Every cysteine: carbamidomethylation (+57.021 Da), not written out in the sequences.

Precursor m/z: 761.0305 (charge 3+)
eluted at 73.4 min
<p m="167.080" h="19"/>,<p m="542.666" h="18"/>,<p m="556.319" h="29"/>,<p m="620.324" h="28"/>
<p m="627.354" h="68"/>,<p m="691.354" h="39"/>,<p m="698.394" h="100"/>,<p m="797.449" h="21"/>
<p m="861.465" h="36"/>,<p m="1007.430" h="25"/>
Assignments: 620.32 is y5+, 691.35 is y6+, 861.47 is y8+, 1007.43 is b9+, 556.32 is y5-CH4SO+, 627.35 is y6-CH4SO+, 698.39 is y7-CH4SO+
Peptide candidates:
* IKDDYDGAEPSASAVAAANLM[+15.9949]R | 0.60
* something unlisted | 0.40
Measured neutral mass: 2280.070 Da

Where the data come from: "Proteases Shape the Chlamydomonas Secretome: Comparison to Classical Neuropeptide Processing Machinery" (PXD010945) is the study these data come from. Organism of origin: Chlamydomonas reinhardtii. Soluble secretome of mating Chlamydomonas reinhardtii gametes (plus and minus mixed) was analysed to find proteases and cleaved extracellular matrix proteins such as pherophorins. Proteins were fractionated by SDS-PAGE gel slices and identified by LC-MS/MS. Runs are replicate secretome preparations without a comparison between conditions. Soluble mating secretome separated by SDS-PAGE, gel slices in-gel digested with trypsin; nanoUPLC C18 reversed-phase, 3-35% acetonitrile gradient, Orbitrap Fusion DDA; Mascot search. The sample: material: soluble secretome of mating gametes; extract: SDS-PAGE gel slice, tryptic digest. The protease used was trypsin. Spectra from Orbitrap Fusion.